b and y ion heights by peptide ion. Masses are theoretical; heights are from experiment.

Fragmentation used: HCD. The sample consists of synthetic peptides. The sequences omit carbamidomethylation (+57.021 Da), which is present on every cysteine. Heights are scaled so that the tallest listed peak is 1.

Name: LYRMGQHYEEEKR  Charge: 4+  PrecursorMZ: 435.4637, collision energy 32
m_z:542.588 height:1.00 annotation:y12+++
m_z:175.119 height:0.39 annotation:y1
m_z:690.342 height:0.35 annotation:y5
m_z:853.405 height:0.32 annotation:y6
m_z:303.214 height:0.22 annotation:y2
m_z:561.299 height:0.22 annotation:y4
m_z:495.736 height:0.19 annotation:y7++
m_z:427.206 height:0.15 annotation:y6++
m_z:749.376 height:0.12 annotation:b6
m_z:488.233 height:0.11 annotation:y11+++
m_z:432.257 height:0.10 annotation:y3
m_z:443.721 height:0.09 annotation:b7++
m_z:654.296 height:0.09 annotation:b10++
m_z:525.253 height:0.07 annotation:b8++
m_z:589.774 height:0.07 annotation:b9++
m_z:330.826 height:0.05 annotation:y7+++
m_z:588.276 height:0.05 annotation:y9++
m_z:433.256 height:0.05 annotation:b3
m_z:621.318 height:0.04 annotation:b5
m_z:216.632 height:0.04 annotation:y3++
m_z:886.435 height:0.04 annotation:b7
m_z:653.796 height:0.03 annotation:y10++
m_z:152.111 height:0.03 annotation:y2++
m_z:990.464 height:0.03 annotation:y7
m_z:217.132 height:0.02 annotation:b3++
m_z:345.674 height:0.01 annotation:y5++
m_z:522.245 height:0.01 annotation:b12+++

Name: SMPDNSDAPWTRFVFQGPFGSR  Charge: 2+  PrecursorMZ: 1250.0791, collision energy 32
m_z:876.952 height:1.00 annotation:y15++
m_z:1035.003 height:0.37 annotation:y18++
m_z:841.434 height:0.10 annotation:y14++
m_z:175.119 height:0.07 annotation:y1
m_z:1141.579 height:0.07 annotation:y10
m_z:895.442 height:0.06 annotation:y8
m_z:1141.043 height:0.05 annotation:y20++
m_z:620.315 height:0.04 annotation:y6
m_z:994.510 height:0.03 annotation:y9
m_z:319.172 height:0.02 annotation:y3

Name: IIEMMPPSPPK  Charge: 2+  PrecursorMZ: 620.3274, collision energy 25
m_z:1013.479 height:1.00 annotation:y9
m_z:622.356 height:0.93 annotation:y6
m_z:227.175 height:0.44 annotation:b2
m_z:884.437 height:0.31 annotation:y8
m_z:356.218 height:0.28 annotation:b3
m_z:753.396 height:0.26 annotation:y7
m_z:341.218 height:0.20 annotation:y3
m_z:487.258 height:0.18 annotation:b4
m_z:618.299 height:0.11 annotation:b5
m_z:311.682 height:0.06 annotation:y6++
m_z:1126.563 height:0.06 annotation:y10
m_z:525.303 height:0.05 annotation:y5
m_z:563.785 height:0.05 annotation:y10++
m_z:147.113 height:0.04 annotation:y1
m_z:507.243 height:0.03 annotation:y9++
m_z:899.437 height:0.03 annotation:b8
m_z:996.489 height:0.03 annotation:b9
m_z:244.166 height:0.03 annotation:y2
m_z:428.250 height:0.02 annotation:y4
m_z:377.202 height:0.02 annotation:y7++
m_z:715.352 height:0.01 annotation:b6

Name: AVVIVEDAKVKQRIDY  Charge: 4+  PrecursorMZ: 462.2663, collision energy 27
m_z:732.396 height:1.00 annotation:y12++
m_z:463.271 height:0.49 annotation:b9++
m_z:682.862 height:0.39 annotation:y11++
m_z:182.081 height:0.32 annotation:y1
m_z:171.113 height:0.31 annotation:b2
m_z:788.938 height:0.17 annotation:y13++
m_z:526.295 height:0.13 annotation:y13+++
m_z:488.600 height:0.12 annotation:y12+++
m_z:559.317 height:0.12 annotation:y14+++
m_z:618.341 height:0.12 annotation:y10++
m_z:270.181 height:0.08 annotation:b3
m_z:560.827 height:0.08 annotation:y9++
m_z:694.352 height:0.04 annotation:y5
m_z:592.340 height:0.04 annotation:y15+++
m_z:822.447 height:0.03 annotation:y6
m_z:374.221 height:0.03 annotation:y9+++
m_z:525.309 height:0.02 annotation:y8++
m_z:921.515 height:0.02 annotation:y7
m_z:461.261 height:0.02 annotation:y7++
m_z:566.293 height:0.02 annotation:y4
m_z:555.661 height:0.01 annotation:b15+++
m_z:726.403 height:0.01 annotation:b7
m_z:297.108 height:0.01 annotation:y2
m_z:383.265 height:0.01 annotation:b4